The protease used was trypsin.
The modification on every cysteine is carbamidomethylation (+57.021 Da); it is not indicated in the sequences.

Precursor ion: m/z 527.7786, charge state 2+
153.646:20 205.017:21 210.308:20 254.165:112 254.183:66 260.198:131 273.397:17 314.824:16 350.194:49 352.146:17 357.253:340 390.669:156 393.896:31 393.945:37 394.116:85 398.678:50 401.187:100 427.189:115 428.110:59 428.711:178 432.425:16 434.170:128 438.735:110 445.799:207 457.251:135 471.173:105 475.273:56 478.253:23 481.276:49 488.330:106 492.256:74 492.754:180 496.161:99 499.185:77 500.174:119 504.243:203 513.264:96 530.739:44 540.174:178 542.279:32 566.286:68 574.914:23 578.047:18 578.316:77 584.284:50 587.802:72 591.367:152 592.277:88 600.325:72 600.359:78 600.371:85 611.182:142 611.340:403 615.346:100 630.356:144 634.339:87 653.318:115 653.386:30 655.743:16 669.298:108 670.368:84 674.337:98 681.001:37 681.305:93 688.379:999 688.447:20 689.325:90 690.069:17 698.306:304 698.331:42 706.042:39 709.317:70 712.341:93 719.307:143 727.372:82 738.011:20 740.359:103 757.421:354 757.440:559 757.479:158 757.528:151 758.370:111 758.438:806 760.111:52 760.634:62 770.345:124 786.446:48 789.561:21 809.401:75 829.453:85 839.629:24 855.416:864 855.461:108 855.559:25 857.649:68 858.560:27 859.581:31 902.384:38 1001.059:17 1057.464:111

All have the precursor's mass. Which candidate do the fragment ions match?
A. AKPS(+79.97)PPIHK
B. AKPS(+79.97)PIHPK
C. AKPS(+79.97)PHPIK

C
For the b and y ions, the match counts are 4 for A, 5 for B and 7 for C.

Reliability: 0.99
Explained peaks: y2 = 260.198, y3 = 357.253, y8(2+) = 492.256, y5 = 591.367, b6-H3PO4 = 600.325, b6 = 698.306, y6-H2O = 740.359, y7-H3PO4 = 757.440, y6 = 758.370, y7 = 855.416